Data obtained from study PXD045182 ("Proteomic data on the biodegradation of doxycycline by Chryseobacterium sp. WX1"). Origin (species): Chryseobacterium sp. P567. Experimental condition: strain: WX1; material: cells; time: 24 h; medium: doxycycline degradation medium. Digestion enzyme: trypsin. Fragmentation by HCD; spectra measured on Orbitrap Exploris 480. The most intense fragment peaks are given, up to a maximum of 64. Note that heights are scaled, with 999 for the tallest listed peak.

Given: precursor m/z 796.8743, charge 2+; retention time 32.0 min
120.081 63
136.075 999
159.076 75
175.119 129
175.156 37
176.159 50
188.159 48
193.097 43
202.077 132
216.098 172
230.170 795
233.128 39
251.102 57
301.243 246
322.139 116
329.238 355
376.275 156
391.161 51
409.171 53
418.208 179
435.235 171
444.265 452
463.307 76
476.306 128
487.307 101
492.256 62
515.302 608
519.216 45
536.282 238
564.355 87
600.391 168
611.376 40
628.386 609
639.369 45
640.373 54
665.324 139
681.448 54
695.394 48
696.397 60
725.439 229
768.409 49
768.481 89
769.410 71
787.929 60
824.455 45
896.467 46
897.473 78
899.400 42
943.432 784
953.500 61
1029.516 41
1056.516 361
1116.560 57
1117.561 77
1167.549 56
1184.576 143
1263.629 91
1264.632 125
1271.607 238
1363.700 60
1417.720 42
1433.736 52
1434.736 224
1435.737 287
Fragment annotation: imm. F (120.081), imm. Y (136.075), b_2 (159.076), y_1 (175.119), b_3 (322.139), b_4-H2O (391.161), b_4 (409.171), y_3-NH3 (418.208), y_3 (435.235), b_5-H2O (519.216), y_4 (536.282), y_5 (665.324), y_7 (943.432), y_8 (1056.516), y_9-NH3 (1167.549), y_9 (1184.576), y_10 (1271.607)
Candidate peptides:
- TGYSQIFMETPYR (very strong)
Modifications: none
Formula: C72H105N17O22S
Calculated mass: 1591.7341 Da
Bonds covered: 9 of 12
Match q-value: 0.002
Measured neutral mass: 1591.734 Da
Residues the ladder does not order: T1-G2, F7-M8, P11-Y12